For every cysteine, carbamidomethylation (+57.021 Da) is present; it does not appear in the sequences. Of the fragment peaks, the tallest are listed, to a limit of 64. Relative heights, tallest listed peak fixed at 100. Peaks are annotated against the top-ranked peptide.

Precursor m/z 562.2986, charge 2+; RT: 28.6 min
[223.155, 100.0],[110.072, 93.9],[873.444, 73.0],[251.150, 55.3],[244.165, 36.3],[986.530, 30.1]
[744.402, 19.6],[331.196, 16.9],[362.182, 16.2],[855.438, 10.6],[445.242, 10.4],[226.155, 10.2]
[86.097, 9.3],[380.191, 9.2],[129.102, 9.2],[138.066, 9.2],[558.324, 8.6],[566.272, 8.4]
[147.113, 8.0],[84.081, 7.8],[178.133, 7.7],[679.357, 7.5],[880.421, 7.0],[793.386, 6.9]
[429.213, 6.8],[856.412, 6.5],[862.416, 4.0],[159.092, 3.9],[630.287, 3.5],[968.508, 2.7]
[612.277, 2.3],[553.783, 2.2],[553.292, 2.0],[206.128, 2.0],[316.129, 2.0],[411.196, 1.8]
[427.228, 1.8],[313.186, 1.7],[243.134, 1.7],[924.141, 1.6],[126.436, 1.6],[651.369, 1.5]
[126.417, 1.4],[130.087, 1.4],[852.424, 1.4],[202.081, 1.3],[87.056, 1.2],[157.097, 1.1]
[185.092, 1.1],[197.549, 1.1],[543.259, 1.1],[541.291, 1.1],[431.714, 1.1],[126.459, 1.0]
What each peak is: 147.113 y1, 244.165 y2, 331.196 y3, 445.242 y4, 558.324 y5, 744.402 y6, 873.444 y7, 986.530 y8, 251.150 b2, 380.191 b3, 566.272 b4, 679.357 b5, 880.421 b7, 129.102 y1-H2O, 130.087 y1-NH3, 226.155 y2-H2O, 313.186 y3-H2O, 427.228 y4-H2O, 541.291 y5-NH3, 855.438 y7-H2O, 856.412 y7-NH3, 968.508 y8-H2O, 362.182 b3-H2O, 862.416 b7-H2O, 431.714 b7-H2O²⁺, 223.155 a2, 553.292 parent-H2O²⁺, 553.783 parent-NH3²⁺, 157.097 int(SP-CO), 185.092 int(SP), 202.081 int(NS), 243.134 int(IE), 316.129 int(EW), 429.213 int(IEW), 543.259 int(EWLN), 84.081 imm(K-NH3), 86.097 imm(L/I), 87.056 imm(N), 110.072 imm(H), 159.092 imm(W)
Peptide call: HIEWLNSPK [0.99]
Modifications: none; Error: +0.4 ppm; Explained intensity: 93%; Bonds covered: 8 of 8; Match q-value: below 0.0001; Protein match: ABC transporter domain-containing protein (SMACR_09589, A0A8S8ZD37); Precursor neutral mass: 1122.583 Da; Order taken from the database: none

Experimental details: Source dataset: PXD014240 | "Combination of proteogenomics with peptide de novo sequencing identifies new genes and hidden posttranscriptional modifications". Source species: Sordaria macrospora. Sample details: strain: R19027 (wild type); genotype: wild type; genome: PRJNA391581; material: mycelium; time: 7 days; medium: BMM liquid medium; method: trypsin digestion, pH 8. The proteins had been digested by trypsin.